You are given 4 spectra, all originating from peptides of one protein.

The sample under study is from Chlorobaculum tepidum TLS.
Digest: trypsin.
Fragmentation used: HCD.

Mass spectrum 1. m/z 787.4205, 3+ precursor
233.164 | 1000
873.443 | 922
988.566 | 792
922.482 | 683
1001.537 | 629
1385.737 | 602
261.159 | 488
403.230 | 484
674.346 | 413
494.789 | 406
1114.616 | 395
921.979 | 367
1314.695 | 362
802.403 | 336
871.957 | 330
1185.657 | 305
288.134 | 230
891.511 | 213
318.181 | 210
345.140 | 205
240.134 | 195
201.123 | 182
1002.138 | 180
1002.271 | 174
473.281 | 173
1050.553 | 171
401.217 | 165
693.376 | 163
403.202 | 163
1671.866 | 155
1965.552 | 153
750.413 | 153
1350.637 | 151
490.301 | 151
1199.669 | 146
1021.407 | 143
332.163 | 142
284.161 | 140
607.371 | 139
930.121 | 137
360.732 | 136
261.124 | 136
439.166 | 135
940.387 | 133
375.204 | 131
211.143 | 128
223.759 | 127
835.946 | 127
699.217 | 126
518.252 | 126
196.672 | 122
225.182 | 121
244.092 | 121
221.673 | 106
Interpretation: LFGTVTAGDIAEALKAQGVDIDR
Est. probability: 0.99
Ions assigned:
mz,ion
201.123,internal TV
233.164,a2
244.092,internal AGD
261.159,b2
318.181,b3
345.140,internal TAGD
401.217,b4-H2O
403.230,y3
518.252,y4
674.346,y6
693.376,y13++
802.403,y7
835.946,y16++
873.443,y8
921.979,y18++
922.482,y18++ iso1
1001.537,y9
1050.553,y21++
1114.616,y10
1185.657,y11
1314.695,y12
1385.737,y13

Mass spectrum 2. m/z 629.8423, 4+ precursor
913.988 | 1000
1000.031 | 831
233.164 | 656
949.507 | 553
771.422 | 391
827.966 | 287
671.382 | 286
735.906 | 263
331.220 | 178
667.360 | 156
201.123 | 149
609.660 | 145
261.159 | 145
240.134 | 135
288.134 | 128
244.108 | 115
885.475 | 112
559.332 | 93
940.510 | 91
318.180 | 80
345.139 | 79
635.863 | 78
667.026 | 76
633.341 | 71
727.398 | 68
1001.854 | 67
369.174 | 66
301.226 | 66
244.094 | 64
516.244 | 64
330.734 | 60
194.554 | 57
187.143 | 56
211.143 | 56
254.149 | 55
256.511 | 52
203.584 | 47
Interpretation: LFGTVTAGDIAEALKAQGVDIDRR
Est. probability: 0.99
Ions assigned:
mz,ion
201.123,internal TV
233.164,a2
244.094,internal AGD
261.159,b2
318.180,b3
331.220,y2
345.139,internal TAGD
559.332,y4
609.660,y17+++
633.341,y18+++
635.863,y11++
667.026,y19+++
667.360,y19+++ iso1
671.382,y12++
727.398,y13-NH3++
735.906,y13++
771.422,y14++
827.966,y15++
885.475,y16++
913.988,y17++
949.507,y18++
1000.031,y19++

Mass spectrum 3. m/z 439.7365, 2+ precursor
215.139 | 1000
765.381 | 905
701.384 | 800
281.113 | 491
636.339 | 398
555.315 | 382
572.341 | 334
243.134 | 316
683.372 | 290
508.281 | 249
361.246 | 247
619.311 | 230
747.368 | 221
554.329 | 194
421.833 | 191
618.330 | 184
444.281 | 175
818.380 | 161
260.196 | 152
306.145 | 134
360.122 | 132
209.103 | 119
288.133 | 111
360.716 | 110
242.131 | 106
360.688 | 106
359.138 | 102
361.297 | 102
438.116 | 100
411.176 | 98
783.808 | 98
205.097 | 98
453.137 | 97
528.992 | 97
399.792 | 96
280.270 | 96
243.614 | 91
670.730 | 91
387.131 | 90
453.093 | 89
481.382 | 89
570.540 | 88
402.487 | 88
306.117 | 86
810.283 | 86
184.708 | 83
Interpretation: IEQM[+15.9949]TLK
Est. probability: 0.99
Ions assigned:
mz,ion
215.139,a2
243.134,b2
260.196,y2
361.246,y3
444.281,y4-CH4SO
508.281,y4
572.341,y5-CH4SO
618.330,y5-H2O
619.311,y5-NH3
636.339,y5
701.384,y6-CH4SO
747.368,y6-H2O
765.381,y6

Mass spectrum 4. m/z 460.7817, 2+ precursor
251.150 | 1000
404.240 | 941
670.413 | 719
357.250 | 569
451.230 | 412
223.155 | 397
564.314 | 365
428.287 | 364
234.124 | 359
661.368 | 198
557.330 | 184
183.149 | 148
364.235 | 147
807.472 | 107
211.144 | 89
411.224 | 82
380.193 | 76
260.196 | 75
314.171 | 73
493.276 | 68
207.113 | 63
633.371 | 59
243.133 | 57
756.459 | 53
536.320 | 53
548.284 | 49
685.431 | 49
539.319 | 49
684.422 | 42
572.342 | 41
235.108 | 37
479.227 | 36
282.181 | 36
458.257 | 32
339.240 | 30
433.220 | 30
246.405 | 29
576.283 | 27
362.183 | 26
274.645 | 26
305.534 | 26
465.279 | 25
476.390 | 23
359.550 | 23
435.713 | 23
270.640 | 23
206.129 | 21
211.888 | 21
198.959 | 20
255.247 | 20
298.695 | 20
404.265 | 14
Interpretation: IHLEAPIK
Est. probability: 0.99
Ions assigned:
mz,ion
183.149,internal PI-CO
211.144,internal PI
223.155,a2
243.133,internal LE
251.150,b2
260.196,y2
282.181,internal API
314.171,internal LEA
339.240,y3-H2O
357.250,y3
362.183,internal HLE-H2O
364.235,b3
380.193,internal HLE
404.240,y7++
411.224,internal LEAP
428.287,y4
451.230,internal HLEA
465.279,a4
493.276,b4
536.320,a5
539.319,y5-H2O
557.330,y5
564.314,b5
633.371,a6
661.368,b6
670.413,y6
807.472,y7

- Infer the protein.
  Large ribosomal subunit protein bL9 (rplI, Q8KAM4).

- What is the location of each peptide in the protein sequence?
  IEQMTLK (72-78), LFGTVTAGDIAEALKAQGVDIDR (89-111), LFGTVTAGDIAEALKAQGVDIDRR (89-112), IHLEAPIK (114-121).

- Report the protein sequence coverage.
  26% coverage, from 39 of 152 residues.